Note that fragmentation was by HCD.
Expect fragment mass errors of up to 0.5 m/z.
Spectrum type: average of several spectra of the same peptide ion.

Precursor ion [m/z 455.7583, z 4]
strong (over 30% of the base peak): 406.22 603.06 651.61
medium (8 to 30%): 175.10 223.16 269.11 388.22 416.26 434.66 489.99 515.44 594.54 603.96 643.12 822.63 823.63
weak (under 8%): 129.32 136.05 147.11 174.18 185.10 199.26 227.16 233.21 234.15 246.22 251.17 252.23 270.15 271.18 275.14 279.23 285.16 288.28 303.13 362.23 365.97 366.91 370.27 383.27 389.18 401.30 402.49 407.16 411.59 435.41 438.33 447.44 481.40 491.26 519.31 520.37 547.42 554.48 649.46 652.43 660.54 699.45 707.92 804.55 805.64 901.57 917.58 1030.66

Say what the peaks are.
- 175.10: y1
- 269.11: b2
- 288.28: y2
- 388.22: b3-18
- 389.18: b3-18 isotope
- 401.30: y3
- 406.22: b3
- 407.16: b3 isotope
- 434.66: y11(3+)
- 489.99: y8(2+)
- 515.44: y4
- 519.31: b4
- 554.48: y9(2+)
- 603.06: y10(2+)
- 651.61: y11(2+)
- 822.63: y7

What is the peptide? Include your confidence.
MHHIPPERPPLNLLR 0.99